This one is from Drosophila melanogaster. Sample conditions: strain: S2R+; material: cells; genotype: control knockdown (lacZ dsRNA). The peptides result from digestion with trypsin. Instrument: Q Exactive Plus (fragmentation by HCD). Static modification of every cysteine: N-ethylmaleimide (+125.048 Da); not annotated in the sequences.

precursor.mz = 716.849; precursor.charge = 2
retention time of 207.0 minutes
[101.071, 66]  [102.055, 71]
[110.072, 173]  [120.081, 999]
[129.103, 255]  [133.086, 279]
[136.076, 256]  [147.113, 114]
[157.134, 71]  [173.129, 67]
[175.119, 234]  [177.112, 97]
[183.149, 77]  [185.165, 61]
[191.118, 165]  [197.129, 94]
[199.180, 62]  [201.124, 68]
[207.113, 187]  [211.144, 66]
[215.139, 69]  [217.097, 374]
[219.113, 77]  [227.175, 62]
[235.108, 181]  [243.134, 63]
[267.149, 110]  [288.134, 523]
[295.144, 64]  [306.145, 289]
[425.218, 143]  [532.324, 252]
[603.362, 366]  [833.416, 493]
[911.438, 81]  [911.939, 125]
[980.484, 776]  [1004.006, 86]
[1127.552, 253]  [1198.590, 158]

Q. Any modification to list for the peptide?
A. No, none to report.

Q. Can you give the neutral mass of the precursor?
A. Neutral mass: 1431.683 Da; formula: (m/z − 1.00728) × 2.

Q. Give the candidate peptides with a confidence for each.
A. FSAFFDDAPIFR
Match confidence: near certain, 99%

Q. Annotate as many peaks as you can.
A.
  120.081 imm. F
  175.119 y1
  183.149 internal PI-CO
  191.118 internal AF-CO
  207.113 a2
  211.144 internal PI
  217.097 b2-H2O
  219.113 internal AF
  235.108 b2
  267.149 internal FF-CO
  288.134 b3-H2O
  295.144 internal FF
  306.145 b3
  532.324 y4
  603.362 y5
  833.416 y7
  980.484 y8
  1127.552 y9
  1198.590 y10

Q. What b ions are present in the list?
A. b2 and b3.

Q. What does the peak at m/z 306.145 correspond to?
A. For m/z 306.145, the assignment is b3: the first 3 residues (FSA), charge 1+.

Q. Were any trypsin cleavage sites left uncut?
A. None present.